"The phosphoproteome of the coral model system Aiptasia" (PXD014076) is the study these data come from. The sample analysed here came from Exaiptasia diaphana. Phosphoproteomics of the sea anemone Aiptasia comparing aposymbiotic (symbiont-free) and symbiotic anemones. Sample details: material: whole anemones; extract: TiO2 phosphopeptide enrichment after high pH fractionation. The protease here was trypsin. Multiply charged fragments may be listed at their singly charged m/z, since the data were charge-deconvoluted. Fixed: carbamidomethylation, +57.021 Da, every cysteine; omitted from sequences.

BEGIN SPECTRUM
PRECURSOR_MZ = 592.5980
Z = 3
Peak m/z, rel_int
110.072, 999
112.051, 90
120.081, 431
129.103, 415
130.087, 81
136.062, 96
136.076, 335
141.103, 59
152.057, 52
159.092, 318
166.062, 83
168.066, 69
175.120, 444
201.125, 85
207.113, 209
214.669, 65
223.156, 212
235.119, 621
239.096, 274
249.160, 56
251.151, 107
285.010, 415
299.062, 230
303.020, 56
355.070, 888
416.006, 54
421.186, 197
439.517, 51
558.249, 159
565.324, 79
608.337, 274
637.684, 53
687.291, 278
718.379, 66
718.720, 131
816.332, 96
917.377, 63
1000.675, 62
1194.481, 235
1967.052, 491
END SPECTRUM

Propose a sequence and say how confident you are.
{"FSPHIYNTEEHMDR": "very strong"}

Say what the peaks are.
Imm-H (110.072), Imm-F (120.081), Imm-Y (136.076), y1 (175.120), a2 (207.113), y3 (421.186), y4 (558.249), y5 (687.291), y6 (816.332), y7 (917.377), y9 (1194.481)

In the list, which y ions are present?
y1, y3, y4, y5, y6, y7 and y9.

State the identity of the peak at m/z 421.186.
It is y3 at m/z 421.186: the last 3 residues (MDR), charge 1+.

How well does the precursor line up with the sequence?
From the calculated m/z, 592.5984, an error of -0.6 ppm follows.

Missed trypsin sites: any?
Zero missed sites.